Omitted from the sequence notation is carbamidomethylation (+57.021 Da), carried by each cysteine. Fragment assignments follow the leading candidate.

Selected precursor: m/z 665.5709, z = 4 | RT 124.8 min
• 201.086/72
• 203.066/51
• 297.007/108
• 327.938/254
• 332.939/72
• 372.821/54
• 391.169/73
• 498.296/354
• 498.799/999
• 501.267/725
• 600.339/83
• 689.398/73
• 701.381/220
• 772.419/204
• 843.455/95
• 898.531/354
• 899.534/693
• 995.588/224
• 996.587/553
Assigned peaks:
* 501.267 = y4
* 600.339 = y5 +V
* 701.381 = y6 +T
* 772.419 = y7 +A
* 843.455 = y8 +A
Likeliest peptide: IGTETEGAESAQAEAEELAATVPQEK
Estimated probability: 60%

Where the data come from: Organisms in this study: Macaca mulatta and Rattus norvegicus. The sample: material: dorsolateral prefrontal cortex; time: 7 years of age; age group: young; extract: heat-stable fraction, total lysate (unenriched). The proteins had been digested by trypsin. Spectra from Q Exactive.